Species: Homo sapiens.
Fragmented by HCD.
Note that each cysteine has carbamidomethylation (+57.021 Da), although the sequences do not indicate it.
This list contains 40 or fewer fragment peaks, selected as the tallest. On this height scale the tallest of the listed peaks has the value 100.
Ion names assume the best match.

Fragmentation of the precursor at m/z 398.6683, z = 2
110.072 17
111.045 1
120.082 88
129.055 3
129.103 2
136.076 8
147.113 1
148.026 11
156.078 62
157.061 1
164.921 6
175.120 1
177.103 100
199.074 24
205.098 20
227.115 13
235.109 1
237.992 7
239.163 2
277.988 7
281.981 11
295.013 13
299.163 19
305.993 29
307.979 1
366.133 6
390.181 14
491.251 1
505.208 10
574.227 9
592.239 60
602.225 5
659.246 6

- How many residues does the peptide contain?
  Its length is 7 residues.

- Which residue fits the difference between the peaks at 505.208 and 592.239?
  The separation is 87.031, consistent with serine (S) at residue mass 87.032.

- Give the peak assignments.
  156.078 (y1 +H) | 227.115 (y2 +A) | 390.181 (y3 +Y) | 505.208 (y4 +D) | 592.239 (y5 +S) | 205.098 (b2 +GF) | 574.227 (y5-H2O) | 177.103 (a2) | 235.109 (int. FS) | 366.133 (int. SDY) | 110.072 (Imm-H) | 120.082 (Imm-F) | 136.076 (Imm-Y)

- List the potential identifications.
  GFSDYAH
P(correct): 0.99
Also possible: n/a

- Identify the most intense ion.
  At m/z 177.103: a2, corresponding to the first 2 residues (GF), charge 1+, minus CO.

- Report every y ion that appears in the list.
  y1, y2, y3, y4 and y5.

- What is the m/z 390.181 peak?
  The ion at m/z 390.181 is y3, corresponding to the last 3 residues (YAH), charge 1+.

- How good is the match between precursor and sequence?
  The calculated m/z equals 398.6667; accordingly, the error equals +4.1 ppm.